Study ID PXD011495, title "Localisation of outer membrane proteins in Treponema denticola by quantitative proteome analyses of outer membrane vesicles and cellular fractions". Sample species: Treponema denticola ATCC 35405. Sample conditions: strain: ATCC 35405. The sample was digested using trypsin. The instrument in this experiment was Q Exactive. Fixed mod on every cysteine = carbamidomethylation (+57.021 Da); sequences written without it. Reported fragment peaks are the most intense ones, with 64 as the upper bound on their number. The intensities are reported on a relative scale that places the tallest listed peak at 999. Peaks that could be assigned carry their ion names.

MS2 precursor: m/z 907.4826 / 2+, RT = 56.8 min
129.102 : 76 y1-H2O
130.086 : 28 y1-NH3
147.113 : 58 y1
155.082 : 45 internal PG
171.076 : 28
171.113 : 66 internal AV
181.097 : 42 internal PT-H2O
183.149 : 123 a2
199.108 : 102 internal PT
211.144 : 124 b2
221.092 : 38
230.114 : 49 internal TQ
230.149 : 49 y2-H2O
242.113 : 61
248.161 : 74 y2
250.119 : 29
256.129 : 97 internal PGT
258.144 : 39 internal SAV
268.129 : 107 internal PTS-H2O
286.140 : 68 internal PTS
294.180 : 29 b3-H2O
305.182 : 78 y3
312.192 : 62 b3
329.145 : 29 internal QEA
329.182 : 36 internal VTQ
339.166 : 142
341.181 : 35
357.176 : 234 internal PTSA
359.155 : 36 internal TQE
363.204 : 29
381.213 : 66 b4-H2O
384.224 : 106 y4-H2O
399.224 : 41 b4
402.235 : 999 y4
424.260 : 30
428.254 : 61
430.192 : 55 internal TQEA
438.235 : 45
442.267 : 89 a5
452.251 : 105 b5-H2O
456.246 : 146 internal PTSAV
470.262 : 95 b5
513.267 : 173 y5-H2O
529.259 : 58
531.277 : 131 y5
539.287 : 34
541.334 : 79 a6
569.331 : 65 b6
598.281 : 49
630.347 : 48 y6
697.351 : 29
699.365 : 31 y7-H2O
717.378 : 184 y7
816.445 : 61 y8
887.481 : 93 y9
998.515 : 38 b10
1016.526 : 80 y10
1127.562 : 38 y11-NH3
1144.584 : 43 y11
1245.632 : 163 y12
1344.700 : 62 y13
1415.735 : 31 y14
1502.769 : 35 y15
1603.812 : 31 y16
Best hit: LPTSAVTQEAVSVEPGTK, high, 99%
Chemical formula: C78H132N20O29
Precursor mass error: +2.1 ppm
Explained intensity: 88%
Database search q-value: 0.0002
Protein's organism: Treponema denticola
Precursor neutral mass: 1812.951 Da